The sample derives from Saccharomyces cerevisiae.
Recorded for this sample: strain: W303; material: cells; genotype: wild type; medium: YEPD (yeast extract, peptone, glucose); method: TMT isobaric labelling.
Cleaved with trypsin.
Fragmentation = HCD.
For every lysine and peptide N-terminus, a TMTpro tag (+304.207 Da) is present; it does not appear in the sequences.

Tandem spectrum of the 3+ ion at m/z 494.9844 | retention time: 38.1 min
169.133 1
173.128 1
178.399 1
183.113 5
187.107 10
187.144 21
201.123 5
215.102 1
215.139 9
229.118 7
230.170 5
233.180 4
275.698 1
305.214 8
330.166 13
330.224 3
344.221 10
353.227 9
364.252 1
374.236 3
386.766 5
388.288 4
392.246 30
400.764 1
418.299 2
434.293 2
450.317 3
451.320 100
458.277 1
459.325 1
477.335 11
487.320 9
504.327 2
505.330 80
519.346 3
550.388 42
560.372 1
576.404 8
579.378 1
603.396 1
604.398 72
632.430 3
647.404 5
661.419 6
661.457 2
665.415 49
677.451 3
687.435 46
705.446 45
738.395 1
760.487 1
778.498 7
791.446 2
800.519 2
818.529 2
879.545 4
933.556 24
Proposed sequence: SIVTLDVK (confident, 99%)
Modifications: only the fixed ones | Chemical formula: C55[13C]14H121N11[15N]4O19 | Error: -0.0 ppm | Share of listed intensity explained: 89% | Cleavages seen: 7 of 7 | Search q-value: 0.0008 | Species: Saccharomyces cerevisiae | Observed mass: 1481.931 Da | Order not fixed by the main ion series: none
Identified fragments: y1 = 451.32; b2 = 505.33; b3 = 604.40; y3 = 665.42; b4-H2O = 687.44; b4 = 705.45; y2 = 550.39; b1 = 392.25; b6 = 933.56; internal TL-CO = 187.14; internal TLD = 330.17; a2 = 477.34; internal DV-CO = 187.11; internal TL = 215.14; b2-H2O = 487.32; tag ion = 305.21; a3 = 576.40; internal LD = 229.12; y4 = 778.50; internal VT = 201.12; internal VT-H2O = 183.11; y3-H2O = 647.40; y5 = 879.55; a4 = 677.45; b5 = 818.53; b5-H2O = 800.52; y1-NH3 = 434.29; a1 = 364.25; y2(2+) = 275.70; internal VT-CO = 173.13; internal DV = 215.10; y4-H2O = 760.49